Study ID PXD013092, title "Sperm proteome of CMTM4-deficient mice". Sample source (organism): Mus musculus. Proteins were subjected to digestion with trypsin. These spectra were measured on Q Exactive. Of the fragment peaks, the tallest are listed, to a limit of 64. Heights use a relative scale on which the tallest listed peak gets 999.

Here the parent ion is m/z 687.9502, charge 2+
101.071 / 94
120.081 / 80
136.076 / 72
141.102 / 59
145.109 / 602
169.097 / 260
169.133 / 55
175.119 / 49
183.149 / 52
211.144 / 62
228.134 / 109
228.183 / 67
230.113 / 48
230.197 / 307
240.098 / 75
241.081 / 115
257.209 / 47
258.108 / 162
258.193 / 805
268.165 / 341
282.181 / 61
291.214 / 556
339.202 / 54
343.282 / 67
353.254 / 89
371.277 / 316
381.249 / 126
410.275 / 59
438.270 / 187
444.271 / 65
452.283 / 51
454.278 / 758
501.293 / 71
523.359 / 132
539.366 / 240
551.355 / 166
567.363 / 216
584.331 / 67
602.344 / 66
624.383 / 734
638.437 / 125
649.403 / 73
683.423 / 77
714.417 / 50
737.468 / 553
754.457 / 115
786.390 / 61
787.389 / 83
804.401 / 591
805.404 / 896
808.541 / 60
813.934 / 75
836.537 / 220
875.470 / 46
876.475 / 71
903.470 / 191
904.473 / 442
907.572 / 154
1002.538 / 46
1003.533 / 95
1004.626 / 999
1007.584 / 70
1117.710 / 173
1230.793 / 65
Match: (+144.10)-LLPAVLGLYK(+144.10)
Posterior probability: 0.99
PTMs: an iTRAQ 4-plex tag on the N-terminus and an iTRAQ 4-plex tag on K10
Molecular formula: C62[13C]6H115N13[15N]2O14
Calculated monoisotopic mass: 1373.8890 Da
Intensity explained: 64%
Taxon: Mus musculus
Observed mass: 1373.886 Da
Order taken from the database: none
Interpreted peaks: 291.214 = y1; 454.278 = y2; 567.363 = y3; 624.383 = y4; 737.468 = y5; 836.537 = y6; 907.572 = y7; 1004.626 = y8; 1117.710 = y9; 258.193 = b1; 371.277 = b2; 539.366 = b4; 638.437 = b5; 808.541 = b7; 230.197 = a1; 343.282 = a2; 141.102 = internal PA-CO; 169.097 = internal PA; 183.149 = internal LP-CO; 211.144 = internal LP; 268.165 = internal PAV; 282.181 = internal LPA; 381.249 = internal LPAV; 438.270 = internal PAVLG; 551.355 = internal PAVLGL; 136.076 = imm Y; 145.109 = tag ion